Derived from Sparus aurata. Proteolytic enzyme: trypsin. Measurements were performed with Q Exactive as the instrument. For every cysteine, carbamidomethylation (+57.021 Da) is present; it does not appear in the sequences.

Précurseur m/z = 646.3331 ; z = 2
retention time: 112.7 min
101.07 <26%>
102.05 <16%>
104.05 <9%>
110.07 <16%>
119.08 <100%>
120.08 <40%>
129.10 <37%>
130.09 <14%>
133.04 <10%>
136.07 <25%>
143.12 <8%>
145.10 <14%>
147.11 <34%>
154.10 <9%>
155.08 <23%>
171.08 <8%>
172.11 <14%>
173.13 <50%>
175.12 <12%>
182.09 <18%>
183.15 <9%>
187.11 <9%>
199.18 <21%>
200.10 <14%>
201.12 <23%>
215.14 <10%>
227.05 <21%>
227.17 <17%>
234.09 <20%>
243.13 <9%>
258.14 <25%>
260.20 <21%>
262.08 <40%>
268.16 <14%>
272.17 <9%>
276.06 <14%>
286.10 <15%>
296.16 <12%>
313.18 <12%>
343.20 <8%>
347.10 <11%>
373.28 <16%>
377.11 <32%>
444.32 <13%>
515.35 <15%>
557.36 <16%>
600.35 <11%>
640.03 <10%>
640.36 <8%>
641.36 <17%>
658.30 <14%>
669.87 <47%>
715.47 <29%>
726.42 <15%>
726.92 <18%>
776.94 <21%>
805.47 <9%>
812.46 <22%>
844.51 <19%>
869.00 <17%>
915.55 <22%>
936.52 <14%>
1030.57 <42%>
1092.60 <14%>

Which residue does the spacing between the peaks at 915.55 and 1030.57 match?
gap=115.02; residue=aspartate (D); residue mass=115.03

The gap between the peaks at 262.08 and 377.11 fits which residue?
The gap amounts to 115.03; the matching residue is aspartate (D) at residue mass 115.03.

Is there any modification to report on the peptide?
No, none.

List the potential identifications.
TCDAESLAALLK, confident, 99%

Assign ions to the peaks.
102.05: Imm-E
129.10: y1-H2O
130.09: y1-NH3
133.04: Imm-C(cam)
147.11: y1
234.09: a2
260.20: y2
262.08: b2
343.20: SLAA internal
347.10: CDA internal
373.28: y3
377.11: b3
444.32: y4
515.35: y5
715.47: y7
844.51: y8
915.55: y9
1030.57: y10
Likely also present: TVGVMFTPLTVK, 2+, precursor 646.87. Ions: b2 201.12, b3 258.14, y5 557.36, y7 805.47, y8 936.52, y10 1092.60